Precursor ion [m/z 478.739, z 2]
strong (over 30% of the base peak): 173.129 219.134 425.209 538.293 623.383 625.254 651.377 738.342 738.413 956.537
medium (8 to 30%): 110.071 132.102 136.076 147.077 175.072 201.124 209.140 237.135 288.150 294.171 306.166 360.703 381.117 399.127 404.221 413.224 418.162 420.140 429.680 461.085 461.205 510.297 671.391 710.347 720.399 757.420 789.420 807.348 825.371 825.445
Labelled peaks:
y1 132.10
y2 219.13
b2 237.14
b6 625.25
b7 738.34
b8 825.37
y2-H2O 201.12
a2 209.14
a7 710.35
immonium H 110.07
Match: HVDESGLSL
ID confidence: 99%
Could also be: -
PTMs: none | Theoretical neutral mass: 955.4611 Da | Bond coverage: 4 of 8 | Source protein: HAUS augmin-like complex subunit 4 (HAUS4, Q9H6D7) | Protein's organism: Homo sapiens | Order taken from the database: H1-V2, D3-G6

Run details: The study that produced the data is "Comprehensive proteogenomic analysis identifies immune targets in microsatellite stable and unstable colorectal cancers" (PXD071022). Source species: Homo sapiens. Recorded for this sample: material: primary tumor tissue (colon); clinical group: colorectal adenocarcinoma; extract: HLA class I peptides (W6/32 immunoprecipitation). The peptides were not produced by a protease digestion step. Mass spectrometer used: Orbitrap Ascend.